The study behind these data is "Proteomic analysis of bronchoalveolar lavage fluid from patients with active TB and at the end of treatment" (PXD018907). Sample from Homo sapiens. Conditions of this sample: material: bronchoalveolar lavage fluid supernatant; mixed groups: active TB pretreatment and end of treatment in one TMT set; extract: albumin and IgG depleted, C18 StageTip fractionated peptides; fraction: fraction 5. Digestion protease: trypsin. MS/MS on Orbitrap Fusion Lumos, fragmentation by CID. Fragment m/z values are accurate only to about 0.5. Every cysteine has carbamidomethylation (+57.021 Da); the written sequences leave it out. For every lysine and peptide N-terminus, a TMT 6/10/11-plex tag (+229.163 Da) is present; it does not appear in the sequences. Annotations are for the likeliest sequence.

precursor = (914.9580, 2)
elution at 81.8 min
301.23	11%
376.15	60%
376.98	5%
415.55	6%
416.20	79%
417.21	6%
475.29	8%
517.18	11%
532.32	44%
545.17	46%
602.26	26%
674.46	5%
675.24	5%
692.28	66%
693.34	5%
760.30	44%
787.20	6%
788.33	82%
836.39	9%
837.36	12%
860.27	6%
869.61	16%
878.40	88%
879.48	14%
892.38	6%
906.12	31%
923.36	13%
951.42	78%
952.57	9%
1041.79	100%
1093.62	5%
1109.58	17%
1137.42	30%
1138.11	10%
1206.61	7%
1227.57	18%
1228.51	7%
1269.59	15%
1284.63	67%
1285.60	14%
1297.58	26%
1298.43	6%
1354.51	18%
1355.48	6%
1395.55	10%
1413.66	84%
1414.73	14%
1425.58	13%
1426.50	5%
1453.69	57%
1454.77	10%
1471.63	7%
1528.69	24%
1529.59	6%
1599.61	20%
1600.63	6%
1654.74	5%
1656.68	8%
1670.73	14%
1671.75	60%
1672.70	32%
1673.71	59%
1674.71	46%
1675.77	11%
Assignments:
y1 376.15
y2 475.29
y3 532.32
y4 692.28
y5 878.40
y7 1227.57
y8 1284.63
y9 1413.66
y10 1528.69
b1 301.23
b2 416.20
b3 545.17
b4 602.26
b5 788.33
b6 951.42
b7 1137.42
b8 1297.58
b9 1354.51
b10 1453.69
y4-18 674.46
y4-17 675.24
y9-18 1395.55
a3 517.18
a10 1425.58
precursor-18(2+) 906.12
y1 M+1 376.98
b2 M+1 417.21
y4 M+1 693.34
y5 M+1 879.48
b6 M+1 952.57
y7 M+1 1228.51
y8 M+1 1285.60
b8 M+1 1298.43
b9 M+1 1355.48
y9 M+1 1414.73
b10 M+1 1454.77
y10 M+1 1529.59
Peptide: ADEGWYWCGVK
Certainty: 0.99
Not ruled out: none found
Modified residues: only the fixed ones; Elemental formula: C79[13C]8H123N17[15N]2O22S; Calculated monoisotopic mass: 1827.9020 Da; Precursor error: -0.3 ppm; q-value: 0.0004; Source protein: Polymeric immunoglobulin receptor (PIGR, P01833); Residues: 537-547; Neutral mass: 1827.901 Da